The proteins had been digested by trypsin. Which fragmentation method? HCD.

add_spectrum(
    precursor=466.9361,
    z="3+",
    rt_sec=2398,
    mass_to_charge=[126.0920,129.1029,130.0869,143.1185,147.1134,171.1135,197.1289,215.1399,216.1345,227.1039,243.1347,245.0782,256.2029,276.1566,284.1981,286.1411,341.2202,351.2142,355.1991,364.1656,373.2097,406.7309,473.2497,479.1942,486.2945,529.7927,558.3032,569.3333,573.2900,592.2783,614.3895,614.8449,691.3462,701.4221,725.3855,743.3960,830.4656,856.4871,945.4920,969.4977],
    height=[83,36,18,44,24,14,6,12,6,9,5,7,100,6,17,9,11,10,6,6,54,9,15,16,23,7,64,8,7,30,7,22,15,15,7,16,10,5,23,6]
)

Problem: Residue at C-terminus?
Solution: Lysine [K].

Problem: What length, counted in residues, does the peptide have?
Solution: 12 amino acid residues.

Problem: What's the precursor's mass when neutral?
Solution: Multiplying (m/z − 1.00728) by 3 gives a neutral mass of 1397.786 Da.

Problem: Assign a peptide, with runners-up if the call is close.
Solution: [Acetyl]-KLGLDESKLPEK
Posterior probability: 99%

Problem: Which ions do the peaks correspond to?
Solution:
mz,ion
129.1029,y1-H2O
130.0869,y1-NH3
143.1185,a1
147.1134,y1
171.1135,b1
216.1345,internal SK
227.1039,internal PE
245.0782,internal DE
256.2029,a2
276.1566,y2
284.1981,b2
286.1411,internal GLD
341.2202,b3
351.2142,y6++
355.1991,y3-H2O
373.2097,y3
406.7309,y7-H2O++
473.2497,y8++
486.2945,y4
529.7927,y9++
558.3032,y10++
569.3333,b5
614.3895,y5
614.8449,y11++
701.4221,y6
830.4656,y7
945.4920,y8